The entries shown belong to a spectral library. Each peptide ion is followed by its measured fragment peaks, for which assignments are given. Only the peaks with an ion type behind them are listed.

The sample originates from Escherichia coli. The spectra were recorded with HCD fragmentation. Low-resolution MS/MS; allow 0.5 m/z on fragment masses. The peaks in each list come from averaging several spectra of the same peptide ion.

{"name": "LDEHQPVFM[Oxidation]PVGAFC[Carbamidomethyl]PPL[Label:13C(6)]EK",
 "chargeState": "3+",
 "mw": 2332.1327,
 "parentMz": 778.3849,
 "mz": [395.2, 484.0, 557.5, 589.4, 590.3, 611.1, 623.3, 624.3, 749.4, 819.4, 820.3, 896.4, 966.6, 967.5, 968.6, 1024.6, 1025.6, 1113.6, 1114.5, 1220.7, 1221.7],
 "relInt": [14, 15, 21, 89, 31, 22, 56, 23, 17, 33, 22, 12, 32, 49, 14, 100, 58, 36, 25, 55, 33],
 "annotation": ["y3", "b8²⁺", "b9²⁺", "y5", "y5 13C", "y11²⁺", "b5", "b5 13C", "y6", "b7", "b7 13C", "y7", "b8", "y8", "y8 13C", "y9", "y9 13C", "b9", "b9 13C", "y11", "y11 13C"]}
ID confidence: 99%

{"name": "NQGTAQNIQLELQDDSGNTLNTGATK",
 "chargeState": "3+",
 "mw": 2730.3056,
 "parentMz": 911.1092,
 "mz": [215.2, 226.1, 243.2, 248.2, 272.2, 376.3, 401.2, 455.3, 472.2, 477.3, 591.4, 592.4, 600.4, 697.3, 704.4, 705.5, 714.4, 805.5, 810.4, 827.4, 828.4, 938.5, 955.5, 976.5, 977.6, 1063.5, 1064.6, 1178.6, 1179.6, 1293.6, 1294.6, 1404.6],
 "relInt": [29, 33, 89, 45, 37, 47, 26, 28, 26, 63, 100, 30, 30, 42, 49, 28, 54, 33, 38, 46, 30, 38, 30, 50, 37, 52, 29, 41, 32, 80, 58, 29],
 "annotation": ["a2", "b2-NH3", "b2", "y2", "a3", "y4", "b4", "b5-NH3", "b5", "y5", "y6", "y6 13C", "b6", "b7-NH3", "y7", "y7 13C", "b7", "y8", "b8-NH3", "b8", "b8 13C", "b9-NH3", "b9", "y10", "y10 13C", "y11", "y11 13C", "y12", "y12 13C", "y13", "y13 13C", "y14-NH3"]}
ID confidence: 99%

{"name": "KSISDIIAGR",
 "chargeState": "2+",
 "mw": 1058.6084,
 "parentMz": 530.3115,
 "mz": [215.2, 216.2, 303.2, 329.2, 416.3, 521.6, 644.5, 731.4, 732.4, 844.5, 845.5, 913.6, 931.6, 932.5],
 "relInt": [54, 10, 8, 5, 17, 37, 21, 56, 19, 42, 22, 10, 100, 45],
 "annotation": ["y2-NH3", "b2", "y3", "b3", "y4 or b4", "precursor-H2O²⁺", "y6 or b6", "y7", "y7 13C", "y8", "y8 13C", "y9-H2O", "y9", "y9 13C"]}
ID confidence: 99%